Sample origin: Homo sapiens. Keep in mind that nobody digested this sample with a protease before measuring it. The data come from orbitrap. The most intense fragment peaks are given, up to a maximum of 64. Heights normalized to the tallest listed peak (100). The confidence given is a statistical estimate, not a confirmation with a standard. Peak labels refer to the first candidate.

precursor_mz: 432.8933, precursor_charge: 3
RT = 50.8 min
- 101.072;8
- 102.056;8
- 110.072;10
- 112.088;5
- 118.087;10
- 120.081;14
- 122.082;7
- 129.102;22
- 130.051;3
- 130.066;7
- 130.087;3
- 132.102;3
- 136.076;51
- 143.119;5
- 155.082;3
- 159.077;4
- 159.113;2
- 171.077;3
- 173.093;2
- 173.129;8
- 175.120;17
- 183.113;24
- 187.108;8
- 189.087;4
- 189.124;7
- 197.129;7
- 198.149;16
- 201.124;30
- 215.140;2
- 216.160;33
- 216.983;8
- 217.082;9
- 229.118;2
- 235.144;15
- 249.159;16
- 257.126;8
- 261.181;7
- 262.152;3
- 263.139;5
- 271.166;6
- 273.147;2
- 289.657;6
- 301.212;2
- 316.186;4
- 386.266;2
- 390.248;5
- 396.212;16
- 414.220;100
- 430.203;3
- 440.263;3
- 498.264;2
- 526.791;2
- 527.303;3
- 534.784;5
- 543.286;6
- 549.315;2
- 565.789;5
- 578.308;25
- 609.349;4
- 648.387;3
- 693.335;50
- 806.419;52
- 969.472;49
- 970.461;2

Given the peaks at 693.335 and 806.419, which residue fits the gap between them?
The separation is 113.084, consistent with leucine or isoleucine (L/I) at residue mass 113.084.

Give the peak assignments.
y_1 +R	175.120
y_2 +S	262.152
y_3 +K	390.248
y_5 +GM	578.308
y_5++	289.657
y_6 +D	693.335
y_7 +L	806.419
y_8 +Y	969.472
y_9++ +V	534.784
b_2 +EV	229.118
a_1	102.056
a_2	201.124
imm. R-NH3	112.088
imm. Y	136.076

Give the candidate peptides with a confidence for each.
EVVYLDGMKSR
Estimated probability: 99%
Other contenders: -

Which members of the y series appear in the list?
y1, y2, y3, y5, y6, y7, y8 and y9.

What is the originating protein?
Nicotinamide riboside kinase 2 (NMRK2, Q9NPI5), residues 166 to 176.